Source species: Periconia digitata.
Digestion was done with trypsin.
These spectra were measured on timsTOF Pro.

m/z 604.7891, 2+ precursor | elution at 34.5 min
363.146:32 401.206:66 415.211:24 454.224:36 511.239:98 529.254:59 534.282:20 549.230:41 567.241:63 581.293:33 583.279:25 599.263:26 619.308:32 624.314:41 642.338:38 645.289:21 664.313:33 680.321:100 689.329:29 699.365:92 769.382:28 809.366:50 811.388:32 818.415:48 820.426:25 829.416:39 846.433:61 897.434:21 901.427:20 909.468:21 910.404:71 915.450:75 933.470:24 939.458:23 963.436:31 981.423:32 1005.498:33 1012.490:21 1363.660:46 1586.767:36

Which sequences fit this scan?
1. NIATELGFSEQ	firm, 99%

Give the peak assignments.
680.321,y(6)
699.365,b(7)
915.450,b(9)-H2O
910.404,y(8)
567.241,y(5)
846.433,b(8)
529.254,b(5)
809.366,y(7)
549.230,y(5)-H2O
829.416,b(8)-NH3
642.338,b(6)
363.146,y(3)
963.436,y(9)-H2O
933.470,b(9)